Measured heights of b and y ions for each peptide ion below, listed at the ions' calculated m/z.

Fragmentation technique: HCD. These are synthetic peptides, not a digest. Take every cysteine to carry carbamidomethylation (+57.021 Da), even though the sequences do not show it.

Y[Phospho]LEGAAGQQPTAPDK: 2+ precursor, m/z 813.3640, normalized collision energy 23
359.193	1000 = y3
628.330	760 = y6
941.469	680 = y9
1012.506	610 = y10
1140.564	550 = y12
998.398	410 = b9
635.307	400 = y13(2+)
357.121	370 = b2
1267.535	360 = b12
614.222	310 = b5
685.259	300 = b6
756.389	210 = y7
430.230	150 = y4
870.339	150 = b8
1083.543	140 = y11
543.185	110 = b4
486.164	100 = b3
1269.607	100 = y13
884.447	80 = y8
1196.498	80 = b11
742.281	60 = b7
147.113	50 = y1
691.849	50 = y14(2+)
531.277	30 = y5
262.140	20 = y2
570.786	20 = y12(2+)

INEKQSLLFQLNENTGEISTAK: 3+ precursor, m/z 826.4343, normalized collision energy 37
406.230	1000 = y4
519.314	560 = y5
813.446	550 = b7
705.378	470 = y7
926.531	470 = b8
218.150	390 = y2
228.134	370 = b2
319.198	360 = y3
920.468	360 = y9
147.113	330 = y1
700.362	330 = b6
806.425	330 = y8
1163.554	330 = y11
357.177	290 = b3
613.330	250 = b5
407.227	170 = b7(2+)
1049.511	170 = y10
1276.638	150 = y12
1073.599	130 = b9
648.356	100 = y6
485.272	90 = b4
638.823	50 = y12(2+)
779.417	50 = b13(2+)
1201.658	50 = b10

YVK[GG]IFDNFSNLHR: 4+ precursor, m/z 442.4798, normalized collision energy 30
626.337	1000 = y5
539.305	450 = y4
175.119	390 = y1
312.178	360 = y2
505.277	300 = b3
425.262	260 = y3
501.741	260 = y8(2+)
263.139	250 = b2
387.206	250 = y6(2+)
773.405	250 = y6
575.275	230 = y9(2+)
313.672	210 = y5(2+)
444.228	180 = y7(2+)
618.361	120 = b4
887.448	110 = y7
1002.475	90 = y8
270.156	70 = y4(2+)
631.817	60 = y10(2+)
253.142	50 = b3(2+)
213.135	30 = y3(2+)
383.853	30 = y9(3+)
880.456	30 = b6
535.283	20 = y12(3+)
1149.544	20 = y9

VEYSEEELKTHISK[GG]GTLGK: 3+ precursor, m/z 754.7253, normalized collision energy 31
1017.529	1000 = y17(2+)
935.997	550 = y16(2+)
229.118	450 = b2
1082.050	240 = y18(2+)
827.960	190 = y14(2+)
892.481	170 = y15(2+)
804.457	140 = y7
763.438	110 = y13(2+)
1155.648	80 = y10
475.287	70 = y5
917.541	70 = y8
204.134	60 = y2
317.218	60 = y3
698.917	60 = y12(2+)
1054.600	50 = y9
392.182	40 = b3
642.375	40 = y11(2+)
147.113	30 = y1
527.804	30 = y9(2+)
578.328	30 = y10(2+)
717.425	30 = y6
1283.743	30 = y11
673.317	20 = b11(2+)

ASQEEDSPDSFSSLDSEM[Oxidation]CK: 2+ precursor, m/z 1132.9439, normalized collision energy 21
1518.609	1000 = y13
1072.429	580 = y9
785.280	450 = y6
747.279	430 = b7
1605.641	340 = y14
660.247	290 = b6
670.253	280 = y5
985.396	240 = y8
898.365	210 = y7
1219.497	210 = y10
1193.459	200 = b11
1053.909	190 = y18(2+)
1480.607	190 = b14
1720.668	190 = y15
1046.391	140 = b10
989.880	130 = y17(2+)
1306.529	130 = y11
1595.634	120 = b15
307.143	110 = y2
454.179	110 = y3
1280.491	110 = b12
1849.710	100 = y16

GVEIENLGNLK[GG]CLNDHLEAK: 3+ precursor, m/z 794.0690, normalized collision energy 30
286.140	1000 = b3
157.097	990 = b2
813.407	970 = y13(2+)
991.492	840 = y16(2+)
926.970	610 = y15(2+)
1099.520	510 = y9
869.949	500 = y14(2+)
1048.034	450 = y17(2+)
826.405	400 = y7
218.150	310 = y2
1112.555	290 = y18(2+)
671.333	260 = y10(2+)
939.489	260 = y8
1341.658	250 = y10
597.336	240 = y5
784.896	240 = y12(2+)
347.193	200 = y3
712.362	190 = y6
147.113	170 = y1
460.277	170 = y4
755.393	150 = b7
727.875	140 = y11(2+)